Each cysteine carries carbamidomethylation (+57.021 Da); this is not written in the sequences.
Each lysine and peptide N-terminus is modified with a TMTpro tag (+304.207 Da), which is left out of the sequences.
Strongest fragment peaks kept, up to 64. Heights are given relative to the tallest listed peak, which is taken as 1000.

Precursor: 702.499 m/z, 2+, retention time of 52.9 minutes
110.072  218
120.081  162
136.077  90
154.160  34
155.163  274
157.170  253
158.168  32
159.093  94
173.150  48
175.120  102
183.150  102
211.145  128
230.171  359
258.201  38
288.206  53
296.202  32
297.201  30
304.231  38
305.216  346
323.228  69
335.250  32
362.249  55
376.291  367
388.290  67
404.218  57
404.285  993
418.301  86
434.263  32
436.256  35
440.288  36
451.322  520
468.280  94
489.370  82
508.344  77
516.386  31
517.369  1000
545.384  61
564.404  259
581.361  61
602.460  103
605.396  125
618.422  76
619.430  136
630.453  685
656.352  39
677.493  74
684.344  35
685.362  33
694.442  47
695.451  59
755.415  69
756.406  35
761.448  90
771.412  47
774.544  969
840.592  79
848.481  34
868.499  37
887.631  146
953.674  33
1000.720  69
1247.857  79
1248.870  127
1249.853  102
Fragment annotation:
451.322	y1 +K
564.404	y2 +L
677.493	y3 +L
774.544	y4 +P
887.631	y5 +I
1000.720	y6 +I
404.285	b1 +V
517.369	b2 +I
630.453	b3 +I
840.592	b5 +PL
953.674	b6 +L
376.291	a1
489.370	a2
602.460	a3
183.150	int(IP-28)
211.145	int(IP)
305.216	whole tag
Putative peptide: VIIPLLK, probability 0.30 or VILPILK, probability 0.30 or VILPLLK, probability 0.30

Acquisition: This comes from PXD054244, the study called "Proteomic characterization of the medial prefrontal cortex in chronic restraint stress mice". The sample was obtained from Mus musculus. Sample conditions: material: medial prefrontal cortex. For digestion, trypsin was used. Mass spectrometer used: Orbitrap Fusion Lumos.